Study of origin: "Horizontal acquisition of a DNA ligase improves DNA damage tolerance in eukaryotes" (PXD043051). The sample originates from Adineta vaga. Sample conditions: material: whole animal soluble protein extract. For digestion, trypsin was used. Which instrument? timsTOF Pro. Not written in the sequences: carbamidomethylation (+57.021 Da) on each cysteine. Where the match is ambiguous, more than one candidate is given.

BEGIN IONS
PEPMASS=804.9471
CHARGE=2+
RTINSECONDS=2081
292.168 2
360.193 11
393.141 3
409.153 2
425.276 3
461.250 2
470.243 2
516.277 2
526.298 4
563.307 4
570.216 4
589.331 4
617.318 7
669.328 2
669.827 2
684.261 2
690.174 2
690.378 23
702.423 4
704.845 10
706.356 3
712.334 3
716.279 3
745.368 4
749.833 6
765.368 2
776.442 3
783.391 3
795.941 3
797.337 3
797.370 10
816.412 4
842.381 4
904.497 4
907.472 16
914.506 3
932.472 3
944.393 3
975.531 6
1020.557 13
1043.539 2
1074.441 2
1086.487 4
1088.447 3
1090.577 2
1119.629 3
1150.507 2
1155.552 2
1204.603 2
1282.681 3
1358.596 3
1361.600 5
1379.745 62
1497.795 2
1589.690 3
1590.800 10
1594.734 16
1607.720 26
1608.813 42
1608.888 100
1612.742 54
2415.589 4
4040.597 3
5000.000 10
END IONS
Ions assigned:
  563.307 y5
  907.472 y9
  1020.557 y10 +I
  1119.629 y11 +V
  1282.681 y12 +Y
  1379.745 y13 +P
  690.378 y13++
  589.331 b5
  702.423 b6 +I
  795.941 precursor-H2O++
  1608.888 precursor
  360.193 internal PYV
Candidate peptides:
1. TKPYVITGSVDTTVK, 90%
Formula: C72H121N17O24
Neutral mass: 1607.880 Da
Order not shown by the fragments: T1-K2, T7-V10, D11-K15